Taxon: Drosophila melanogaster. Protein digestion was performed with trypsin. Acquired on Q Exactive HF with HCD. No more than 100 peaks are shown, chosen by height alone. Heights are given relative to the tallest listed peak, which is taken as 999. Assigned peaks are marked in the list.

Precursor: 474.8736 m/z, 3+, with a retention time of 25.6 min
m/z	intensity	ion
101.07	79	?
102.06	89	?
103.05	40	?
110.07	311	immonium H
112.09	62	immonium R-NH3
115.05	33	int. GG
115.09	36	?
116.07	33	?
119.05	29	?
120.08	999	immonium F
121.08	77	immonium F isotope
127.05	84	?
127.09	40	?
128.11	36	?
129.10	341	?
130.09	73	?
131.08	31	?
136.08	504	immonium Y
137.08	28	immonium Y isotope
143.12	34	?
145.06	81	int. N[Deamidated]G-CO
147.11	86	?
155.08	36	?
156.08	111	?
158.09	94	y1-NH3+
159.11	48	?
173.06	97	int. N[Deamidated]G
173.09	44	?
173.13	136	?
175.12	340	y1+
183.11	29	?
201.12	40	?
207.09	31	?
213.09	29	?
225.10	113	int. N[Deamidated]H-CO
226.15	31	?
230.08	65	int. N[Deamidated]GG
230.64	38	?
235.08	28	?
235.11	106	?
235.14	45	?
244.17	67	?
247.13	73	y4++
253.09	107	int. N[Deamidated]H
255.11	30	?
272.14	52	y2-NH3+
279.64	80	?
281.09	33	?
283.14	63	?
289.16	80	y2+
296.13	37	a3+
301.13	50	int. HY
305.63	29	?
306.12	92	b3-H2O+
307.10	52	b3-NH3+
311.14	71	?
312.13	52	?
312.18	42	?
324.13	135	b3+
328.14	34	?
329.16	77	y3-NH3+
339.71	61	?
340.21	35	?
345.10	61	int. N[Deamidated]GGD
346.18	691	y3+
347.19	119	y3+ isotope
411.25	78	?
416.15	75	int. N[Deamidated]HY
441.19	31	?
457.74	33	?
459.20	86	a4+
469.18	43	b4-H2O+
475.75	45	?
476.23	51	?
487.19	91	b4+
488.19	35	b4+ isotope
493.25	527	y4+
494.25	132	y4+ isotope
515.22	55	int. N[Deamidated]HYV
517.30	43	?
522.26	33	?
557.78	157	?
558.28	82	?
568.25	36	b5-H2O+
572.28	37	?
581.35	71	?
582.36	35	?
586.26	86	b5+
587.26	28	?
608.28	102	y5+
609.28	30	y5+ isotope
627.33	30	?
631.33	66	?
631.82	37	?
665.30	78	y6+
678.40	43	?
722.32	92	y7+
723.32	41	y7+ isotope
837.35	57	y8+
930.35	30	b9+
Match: AN[Deamidated]HYVN[Deamidated]GGDFGNR (0.95)
Molecular formula: C60H83N19O22; Monoisotopic mass: 1421.5960 Da; Share of listed intensity explained: 65%; Backbone bonds with an ion: 10 of 12; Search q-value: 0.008; Taxon: Drosophila melanogaster; Order not fixed by the main ion series: A1-H3